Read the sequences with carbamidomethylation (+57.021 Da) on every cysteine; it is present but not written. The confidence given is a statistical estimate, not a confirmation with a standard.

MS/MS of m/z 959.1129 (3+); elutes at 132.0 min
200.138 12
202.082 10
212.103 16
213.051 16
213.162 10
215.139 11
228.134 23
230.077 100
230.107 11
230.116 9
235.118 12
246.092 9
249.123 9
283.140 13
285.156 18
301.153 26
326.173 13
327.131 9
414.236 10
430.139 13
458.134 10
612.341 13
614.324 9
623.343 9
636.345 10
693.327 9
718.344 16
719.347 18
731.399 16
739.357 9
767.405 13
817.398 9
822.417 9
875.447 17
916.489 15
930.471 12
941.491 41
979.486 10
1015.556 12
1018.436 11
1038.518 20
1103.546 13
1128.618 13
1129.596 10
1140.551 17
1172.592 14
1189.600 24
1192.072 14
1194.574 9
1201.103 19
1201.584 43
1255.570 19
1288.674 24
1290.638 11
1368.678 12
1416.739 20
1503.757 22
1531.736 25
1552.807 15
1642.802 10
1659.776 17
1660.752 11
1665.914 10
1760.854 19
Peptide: DNMNPVETTLTQYIDQHRPQQEAF
ID confidence: probable
PTMs: none
Elemental formula: C123H187N35O43S
Share of listed intensity explained: 35%
Backbone bonds with an ion: 11 of 23
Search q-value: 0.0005
Taxon: Cupriavidus metallidurans
Neutral mass: 2874.317 Da
Specificity: one end was not made by the enzyme
Order not fixed by the main ion series: D1-N2, M3-N4, P5-E7, T8-L10, Q16-H17, P19-F24
Labelled peaks:
200.138 12 unknown
202.082 10 a2
212.103 16 unknown
213.051 16 b2-17
213.162 10 unknown
215.139 11 unknown
228.134 23 unknown
230.077 100 b2
230.107 11 unknown
230.116 9 unknown
235.118 12 unknown
246.092 9 unknown
249.123 9 unknown
283.140 13 unknown
285.156 18 unknown
301.153 26 unknown
326.173 13 PVE internal
327.131 9 unknown
414.236 10 unknown
430.139 13 unknown
458.134 10 b4-17
612.341 13 unknown
614.324 9 unknown
623.343 9 unknown
636.345 10 unknown
693.327 9 unknown
718.344 16 unknown
719.347 18 y6
731.399 16 unknown
739.357 9 unknown
767.405 13 unknown
817.398 9 unknown
822.417 9 unknown
875.447 17 y7
916.489 15 unknown
930.471 12 unknown
941.491 41 unknown
979.486 10 y16-17(2+)
1015.556 12 unknown
1018.436 11 unknown
1038.518 20 y17(2+)
1103.546 13 unknown
1128.618 13 unknown
1129.596 10 unknown
1140.551 17 y9
1172.592 14 unknown
1189.600 24 unknown
1192.072 14 y20-18(2+)
1194.574 9 unknown
1201.103 19 y20(2+)
1201.584 43 unknown
1255.570 19 y10
1288.674 24 unknown
1290.638 11 unknown
1368.678 12 y11
1416.739 20 unknown
1503.757 22 unknown
1531.736 25 y12
1552.807 15 unknown
1642.802 10 y13-17
1659.776 17 y13
1660.752 11 unknown
1665.914 10 unknown
1760.854 19 y14

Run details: Species: Cupriavidus metallidurans CH34. The sample: medium: Tris-buffered mineral salt medium with sodium gluconate. Digested with trypsin. The peptide ions were fragmented by HCD; the mass spectrometer was Orbitrap Exploris 480.